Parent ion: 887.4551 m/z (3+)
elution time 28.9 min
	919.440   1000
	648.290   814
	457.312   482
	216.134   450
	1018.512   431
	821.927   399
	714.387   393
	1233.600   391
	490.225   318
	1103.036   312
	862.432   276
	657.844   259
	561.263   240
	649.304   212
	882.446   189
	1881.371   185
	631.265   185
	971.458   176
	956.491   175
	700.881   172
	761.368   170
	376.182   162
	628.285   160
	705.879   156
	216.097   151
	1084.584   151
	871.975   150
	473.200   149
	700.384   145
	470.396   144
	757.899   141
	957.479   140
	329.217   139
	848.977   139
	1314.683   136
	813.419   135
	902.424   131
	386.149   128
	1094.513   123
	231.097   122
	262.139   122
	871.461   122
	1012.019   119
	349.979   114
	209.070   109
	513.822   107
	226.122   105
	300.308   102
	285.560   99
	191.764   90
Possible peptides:
1) KLSKPC[+57.0215]QNKTEISQVGTISANNDK	confident, 99%
Modified residues: carbamidomethylation on C6; Elemental formula: C110H190N34O40S; Monoisotopic mass: 2659.3599 Da; Mass error: -6.2 ppm; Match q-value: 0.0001; From protein: Chaperonin GroEL (groEL, A0A0K2G9S5); Position in protein: 132-155; Taxon: Nitrospira moscoviensis
Ion assignments:
m/z 216.097: int. SQ
m/z 216.134: int. SK
m/z 231.097: int. TE
m/z 262.139: y2
m/z 329.217: b3
m/z 376.182: y3
m/z 386.149: int. PC[+57.0215]Q
m/z 457.312: b4
m/z 473.200: y4-NH3
m/z 490.225: y4
m/z 561.263: y5
m/z 628.285: int. PC[+57.0215]QNK
m/z 631.265: y6-NH3
m/z 648.290: y6
m/z 657.844: b11++
m/z 705.879: b12-NH3++
m/z 714.387: b6
m/z 757.899: b13++
m/z 761.368: y7
m/z 813.419: b14-NH3++
m/z 821.927: b14++
m/z 862.432: y8
m/z 871.461: b15++
m/z 902.424: y9-NH3
m/z 919.440: y9
m/z 956.491: b8
m/z 1018.512: y10
m/z 1084.584: b9
m/z 1233.600: y12
m/z 1314.683: b11

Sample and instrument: This sample is of Nitrospira moscoviensis origin. The sample: run type: fraction series; strain: M-1; genome: NZ_CP011801.1; material: cells; medium: NOB mineral salts medium with nitrite; setting: membrane bioreactor, steady state; extract: soluble protein fraction, high pH reversed-phase fractionated; fraction: high pH fraction 4. Protease: trypsin. Instrument of acquisition: Q Exactive.